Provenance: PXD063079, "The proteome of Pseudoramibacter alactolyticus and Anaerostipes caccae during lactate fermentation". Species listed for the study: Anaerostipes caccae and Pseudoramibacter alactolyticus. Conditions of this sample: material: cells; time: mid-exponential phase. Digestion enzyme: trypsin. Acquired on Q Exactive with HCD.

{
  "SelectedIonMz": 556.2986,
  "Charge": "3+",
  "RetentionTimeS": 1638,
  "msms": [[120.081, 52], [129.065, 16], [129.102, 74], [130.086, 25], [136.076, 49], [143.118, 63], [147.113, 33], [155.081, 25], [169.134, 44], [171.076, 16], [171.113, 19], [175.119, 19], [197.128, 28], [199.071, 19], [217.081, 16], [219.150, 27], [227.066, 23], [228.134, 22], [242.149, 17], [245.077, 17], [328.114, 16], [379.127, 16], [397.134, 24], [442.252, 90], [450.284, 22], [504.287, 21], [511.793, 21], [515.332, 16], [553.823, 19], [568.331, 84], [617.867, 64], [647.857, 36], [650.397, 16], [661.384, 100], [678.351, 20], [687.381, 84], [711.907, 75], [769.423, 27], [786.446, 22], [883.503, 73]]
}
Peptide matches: {"EDTSVIRDTSLFRK": "99%"}
Calculated monoisotopic mass: 1665.8686 Da
Intensity explained: 46%
Bonds covered: 9 of 13
Peak annotations: 661.384: y11 2+; 568.331: y9 2+; 711.907: y12 2+; 129.102: y1-H2O; 617.867: y10 2+; 120.081: imm F; 147.113: y1; 769.423: y13 2+; 130.086: y1-NH3; 227.066: b2-H2O; 450.284: y3; 511.793: y8 2+; 245.077: b2; 217.081: a2; 650.397: y5; 328.114: b3-H2O
Looks chimeric with: AGVPVGDALVGR (2+), giving 129.065: b2; 175.119: y1; 228.134: b3; 515.332: y5; 687.381: y7; 786.446: y8; 883.503: y9